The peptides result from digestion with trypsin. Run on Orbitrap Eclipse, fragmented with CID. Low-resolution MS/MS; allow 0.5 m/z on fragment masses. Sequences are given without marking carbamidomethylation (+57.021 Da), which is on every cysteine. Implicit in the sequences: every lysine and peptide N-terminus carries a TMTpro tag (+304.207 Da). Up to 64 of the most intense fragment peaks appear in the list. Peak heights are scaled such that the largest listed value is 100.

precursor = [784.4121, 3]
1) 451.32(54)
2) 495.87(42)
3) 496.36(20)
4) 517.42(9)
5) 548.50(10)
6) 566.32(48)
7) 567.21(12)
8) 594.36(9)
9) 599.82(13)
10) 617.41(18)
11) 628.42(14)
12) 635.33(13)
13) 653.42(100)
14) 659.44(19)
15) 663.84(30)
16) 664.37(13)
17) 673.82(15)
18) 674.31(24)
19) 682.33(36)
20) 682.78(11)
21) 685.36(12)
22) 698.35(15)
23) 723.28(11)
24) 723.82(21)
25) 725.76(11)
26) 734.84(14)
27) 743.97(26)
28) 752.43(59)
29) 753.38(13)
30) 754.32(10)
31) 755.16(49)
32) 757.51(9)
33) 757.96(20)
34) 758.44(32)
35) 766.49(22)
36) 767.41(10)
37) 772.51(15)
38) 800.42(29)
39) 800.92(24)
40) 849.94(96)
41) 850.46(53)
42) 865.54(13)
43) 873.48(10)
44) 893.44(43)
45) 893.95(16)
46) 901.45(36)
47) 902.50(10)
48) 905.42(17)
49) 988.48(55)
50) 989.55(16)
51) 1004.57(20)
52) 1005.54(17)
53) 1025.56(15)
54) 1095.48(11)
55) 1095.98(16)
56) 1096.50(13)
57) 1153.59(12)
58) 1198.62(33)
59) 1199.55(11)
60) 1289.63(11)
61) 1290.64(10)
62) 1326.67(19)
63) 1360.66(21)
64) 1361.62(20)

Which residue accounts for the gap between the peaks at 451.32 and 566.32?
For a gap of 115.00, the match is aspartate (D), with residue mass 115.03.

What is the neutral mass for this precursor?
2350.214 Da, obtained as 3 × (m/z − 1.00728).

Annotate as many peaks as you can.
  451.32 y1
  566.32 y2
  653.42 y3
  752.43 y4
  865.54 y5
  1025.56 y6
  1096.50 y7
  1153.59 y8
  682.33 y10++
  594.36 b3
  901.45 b6
  988.48 b7
  1198.62 b9
  599.82 b9++
  628.42 b10++
  1326.67 b11
  663.84 b11++
  743.97 b12++
  800.42 b13++
  849.94 b14++
  893.44 b15++
  635.33 y3-H2O
  734.84 b12-H2O++
  873.48 a6
  567.21 y2 iso1
  753.38 y4 iso1
  902.50 b6 iso1
  989.55 b7 iso1
  1199.55 b9 iso1

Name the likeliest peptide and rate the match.
1) GMTSGYSPIGACIVSDK, confident

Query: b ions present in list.
b3, b6, b7, b9, b10, b11, b12, b13, b14 and b15.

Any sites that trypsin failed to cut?
Missed sites: 0.

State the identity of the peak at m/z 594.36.
The peak at m/z 594.36 belongs to b3, i.e. the first 3 residues (GMT), charge 1+.